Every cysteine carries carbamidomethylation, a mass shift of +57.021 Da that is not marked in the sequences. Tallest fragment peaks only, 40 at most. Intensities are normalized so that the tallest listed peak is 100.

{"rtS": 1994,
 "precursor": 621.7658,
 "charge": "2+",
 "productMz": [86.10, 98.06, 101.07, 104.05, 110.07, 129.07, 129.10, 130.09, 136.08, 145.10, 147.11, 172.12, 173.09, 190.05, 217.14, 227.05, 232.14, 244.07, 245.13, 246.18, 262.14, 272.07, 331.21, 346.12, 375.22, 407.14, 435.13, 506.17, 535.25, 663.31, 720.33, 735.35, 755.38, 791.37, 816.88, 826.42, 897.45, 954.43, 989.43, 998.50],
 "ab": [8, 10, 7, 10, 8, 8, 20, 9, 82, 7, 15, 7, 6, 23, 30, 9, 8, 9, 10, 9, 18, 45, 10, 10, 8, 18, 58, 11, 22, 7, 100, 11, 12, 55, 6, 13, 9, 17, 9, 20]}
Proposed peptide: CQYAGQCIDK
Confidence: 0.98
Elemental formula: C50H79N15O18S2; Calculated mass: 1241.5169 Da; Error: +0.1 ppm; Share of listed intensity explained: 66%; Bonds covered: 8 of 9; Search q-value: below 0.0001; From protein: Mid2 domain-containing protein (SMACR_04273, A0A8S8ZY67); Protein's organism: Sordaria macrospora; Measured neutral mass: 1241.517 Da; Residues whose order the peaks leave open: C1-Q2
Peak assignments: imm(L/I) at 86.10; imm(Q) at 101.07; internal AG at 129.07; y1-H2O at 129.10; y1-NH3 at 130.09; imm(Y) at 136.08; y1 at 147.11; y2 at 262.14; b2-NH3 at 272.07; internal GQC at 346.12; y3 at 375.22; b3-NH3 at 435.13; b4-NH3 at 506.17; y4 at 535.25; y5 at 663.31; y6 at 720.33; y7 at 791.37; y8 at 954.43

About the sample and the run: Sampled organism(s): Sordaria macrospora. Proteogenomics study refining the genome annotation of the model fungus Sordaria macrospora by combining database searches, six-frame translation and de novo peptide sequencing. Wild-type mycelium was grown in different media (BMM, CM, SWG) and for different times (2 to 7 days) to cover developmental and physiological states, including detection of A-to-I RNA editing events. The protease used was trypsin.